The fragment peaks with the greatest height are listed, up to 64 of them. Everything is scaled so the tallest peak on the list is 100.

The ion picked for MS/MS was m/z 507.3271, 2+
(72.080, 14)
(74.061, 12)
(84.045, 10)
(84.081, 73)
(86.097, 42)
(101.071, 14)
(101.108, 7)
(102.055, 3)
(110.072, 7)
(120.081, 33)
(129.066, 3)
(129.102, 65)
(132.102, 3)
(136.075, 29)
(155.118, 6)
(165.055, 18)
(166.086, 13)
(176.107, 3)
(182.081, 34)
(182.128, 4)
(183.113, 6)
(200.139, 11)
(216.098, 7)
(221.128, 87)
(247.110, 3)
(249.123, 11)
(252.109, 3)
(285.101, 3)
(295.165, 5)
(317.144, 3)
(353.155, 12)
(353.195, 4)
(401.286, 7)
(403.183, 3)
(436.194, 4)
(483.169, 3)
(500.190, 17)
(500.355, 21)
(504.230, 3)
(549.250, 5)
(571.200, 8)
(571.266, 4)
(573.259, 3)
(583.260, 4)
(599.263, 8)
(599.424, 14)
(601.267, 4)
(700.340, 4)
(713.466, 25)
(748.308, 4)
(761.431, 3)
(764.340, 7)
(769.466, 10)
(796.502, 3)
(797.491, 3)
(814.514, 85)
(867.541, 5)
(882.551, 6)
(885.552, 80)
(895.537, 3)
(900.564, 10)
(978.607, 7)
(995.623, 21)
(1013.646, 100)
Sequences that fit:
1) KATNVVRLL	firm
Chemical formula: C45H84N14O12
Calculated mass: 1012.6393 Da
Precursor mass error: +0.3 ppm
Bonds covered: 8 of 8
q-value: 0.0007
Organism: Homo sapiens
Precursor neutral mass: 1012.640 Da
Peaks accounted for:
(72.080, 14) <imm. V>
(74.061, 12) <imm. T>
(84.045, 10) <?>
(84.081, 73) <imm. K-17>
(86.097, 42) <imm. L/I>
(101.071, 14) <?>
(101.108, 7) <a1>
(102.055, 3) <?>
(110.072, 7) <?>
(120.081, 33) <?>
(129.066, 3) <?>
(129.102, 65) <?>
(132.102, 3) <y1>
(136.075, 29) <?>
(155.118, 6) <?>
(165.055, 18) <?>
(166.086, 13) <?>
(176.107, 3) <?>
(182.081, 34) <?>
(182.128, 4) <b2-18>
(183.113, 6) <b2-17>
(200.139, 11) <b2>
(216.098, 7) <?>
(221.128, 87) <?>
(247.110, 3) <?>
(249.123, 11) <?>
(252.109, 3) <?>
(285.101, 3) <?>
(295.165, 5) <?>
(317.144, 3) <?>
(353.155, 12) <?>
(353.195, 4) <?>
(401.286, 7) <y3>
(403.183, 3) <?>
(436.194, 4) <?>
(483.169, 3) <?>
(500.190, 17) <?>
(500.355, 21) <y4>
(504.230, 3) <?>
(549.250, 5) <?>
(571.200, 8) <?>
(571.266, 4) <?>
(573.259, 3) <?>
(583.260, 4) <?>
(599.263, 8) <?>
(599.424, 14) <y5>
(601.267, 4) <?>
(700.340, 4) <?>
(713.466, 25) <y6>
(748.308, 4) <?>
(761.431, 3) <?>
(764.340, 7) <?>
(769.466, 10) <b7>
(796.502, 3) <y7-18>
(797.491, 3) <y7-17>
(814.514, 85) <y7>
(867.541, 5) <y8-18>
(882.551, 6) <b8>
(885.552, 80) <y8>
(895.537, 3) <?>
(900.564, 10) <?>
(978.607, 7) <?>
(995.623, 21) <?>
(1013.646, 100) <precursor>

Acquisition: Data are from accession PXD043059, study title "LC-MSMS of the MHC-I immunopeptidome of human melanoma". The sample material stems from Homo sapiens. The sample: extract: MHC class I immunoprecipitated peptides. The experiment did not involve protease digestion of the sample. Instrument of acquisition: orbitrap.